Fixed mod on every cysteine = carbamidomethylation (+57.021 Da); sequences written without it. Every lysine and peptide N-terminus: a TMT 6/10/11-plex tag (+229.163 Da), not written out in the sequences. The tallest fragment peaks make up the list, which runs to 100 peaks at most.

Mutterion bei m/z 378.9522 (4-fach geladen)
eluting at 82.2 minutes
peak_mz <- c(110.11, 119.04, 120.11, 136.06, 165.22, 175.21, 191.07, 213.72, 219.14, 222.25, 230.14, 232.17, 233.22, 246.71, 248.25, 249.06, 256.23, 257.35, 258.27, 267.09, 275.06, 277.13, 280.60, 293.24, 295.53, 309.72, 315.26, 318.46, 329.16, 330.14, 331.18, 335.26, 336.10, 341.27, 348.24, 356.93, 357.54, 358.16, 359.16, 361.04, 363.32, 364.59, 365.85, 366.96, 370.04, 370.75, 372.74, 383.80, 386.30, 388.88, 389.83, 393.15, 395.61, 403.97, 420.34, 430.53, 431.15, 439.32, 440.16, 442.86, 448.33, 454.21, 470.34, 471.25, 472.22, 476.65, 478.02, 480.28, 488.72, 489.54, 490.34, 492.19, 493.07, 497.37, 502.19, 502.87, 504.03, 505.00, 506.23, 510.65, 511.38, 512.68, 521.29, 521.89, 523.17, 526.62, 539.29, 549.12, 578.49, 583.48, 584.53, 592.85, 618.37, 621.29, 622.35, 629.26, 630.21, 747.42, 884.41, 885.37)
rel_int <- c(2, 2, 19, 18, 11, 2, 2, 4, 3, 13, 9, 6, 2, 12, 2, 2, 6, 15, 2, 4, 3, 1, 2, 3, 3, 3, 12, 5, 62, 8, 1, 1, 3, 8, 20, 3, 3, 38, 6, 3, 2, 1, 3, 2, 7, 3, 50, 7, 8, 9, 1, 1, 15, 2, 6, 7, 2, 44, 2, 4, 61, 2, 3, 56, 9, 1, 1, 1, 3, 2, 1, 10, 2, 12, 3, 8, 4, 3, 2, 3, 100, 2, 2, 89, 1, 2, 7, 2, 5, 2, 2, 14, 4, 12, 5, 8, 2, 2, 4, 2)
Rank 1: QIFEHHYPGR
Match probability: 99%
Competing matches: none
PTMs: only the fixed ones | Chemical formula: C67[13C]4H102N19[15N]O17 | Calculated monoisotopic mass: 1511.7836 Da | Precursor error: -2.6 ppm | Backbone bonds with an ion: 8 of 9 | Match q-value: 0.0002 | Species: Rattus norvegicus | Precursor neutral mass: 1511.780 Da
What each peak is: 511.38 -> b(6)^2, 521.89 -> y(8)^2, 329.16 -> y(3), 448.33 -> y(7)^2, 471.25 -> b(2), 439.32 -> y(7)-H2O^2, 358.16 -> b(1), 348.24 -> y(8)^3, 120.11 -> imm F, 136.06 -> imm Y, 395.61 -> b(7)^3, 592.85 -> b(7)^2, 246.71 -> y(4)^2, 315.26 -> y(5)^2, 165.22 -> y(3)^2, 492.19 -> y(4), 472.22 -> b(2) M+1, 629.26 -> y(5), 383.80 -> y(6)^2, 232.17 -> y(2), 359.16 -> b(1) M+1, 442.86 -> b(5)^2, 618.37 -> b(3), 884.41 -> b(5), 454.21 -> b(2)-NH3, 110.11 -> imm H, 630.21 -> y(5) M+1, 747.42 -> b(4), 885.37 -> b(5) M+1, 493.07 -> y(4) M+1

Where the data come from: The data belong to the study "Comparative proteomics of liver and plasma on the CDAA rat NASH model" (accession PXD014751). Derived from Rattus norvegicus. Liver homogenised, or plasma depleted of six abundant proteins; SDS denaturation, TCEP/iodoacetamide, acetone precipitation, trypsin/LysC digest, TMT labelling, high-pH reversed-phase fractionation into 8 fractions; nanoLC C18 75 cm, Orbitrap Fusion Lumos SPS-MS3. Experimental condition: strain: Han Wistar (RjHan:WI); time: 12 weeks on diet; diet: CDAA and CSAA animals mixed in one TMT plex. Protease for the digest: trypsin. Instrument and fragmentation method: Orbitrap Fusion Lumos, CID. Fragments were measured at unit resolution, so match them within 0.5 m/z.